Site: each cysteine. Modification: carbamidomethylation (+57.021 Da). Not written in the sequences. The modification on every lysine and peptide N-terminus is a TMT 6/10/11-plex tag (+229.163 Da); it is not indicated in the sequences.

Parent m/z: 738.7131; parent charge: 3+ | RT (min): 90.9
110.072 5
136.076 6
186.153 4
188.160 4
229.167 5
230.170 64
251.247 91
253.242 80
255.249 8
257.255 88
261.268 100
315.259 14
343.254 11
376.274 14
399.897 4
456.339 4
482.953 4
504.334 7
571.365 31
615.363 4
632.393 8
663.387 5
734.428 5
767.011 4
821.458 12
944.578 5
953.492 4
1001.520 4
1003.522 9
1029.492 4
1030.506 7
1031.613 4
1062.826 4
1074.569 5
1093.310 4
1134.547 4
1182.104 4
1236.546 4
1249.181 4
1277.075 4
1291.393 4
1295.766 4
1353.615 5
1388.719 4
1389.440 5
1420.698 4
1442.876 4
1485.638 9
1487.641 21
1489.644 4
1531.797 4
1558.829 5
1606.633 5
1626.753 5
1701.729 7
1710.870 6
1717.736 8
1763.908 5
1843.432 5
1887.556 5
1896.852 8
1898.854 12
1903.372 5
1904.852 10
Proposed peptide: ILDYSCSQDRDQQK
Conf.: 99%
Elemental formula: C87[13C]8H154N24[15N]2O32S | Share of listed intensity explained: 23% | Backbone bonds with an ion: 8 of 13 | Protein: Ubiquitin carboxyl-terminal hydrolase 9/24 (MGAL_10B029378, A0A8B6BZS0) | Location: 539-552 | Measured neutral mass: 2213.117 Da | Stretches of unproven order: C6-D11
Fragment ions:
| m/z | ion |
|---|---|
| 376.274 | y1 |
| 504.334 | y2 |
| 632.393 | y3 |
| 343.254 | b1 |
| 456.339 | b2 |
| 571.365 | b3 |
| 734.428 | b4 |
| 821.458 | b5 |
| 615.363 | y3-NH3 |
| 1001.520 | y6-NH3 |
| 315.259 | a1 |
| 136.076 | imm(Y) |
| 230.170 | cleaved tag |
Likely co-fragmented peptide: KVEESPPALDKAPDQSAEK (4+, m/z 739.67): y4 663.387, b4 944.578, y7 1003.522, b5 1031.613, y8 1074.569

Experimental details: Sample source (organism): Mytilus galloprovincialis. The peptides result from digestion with trypsin. What were the spectra measured on? LTQ Orbitrap Elite.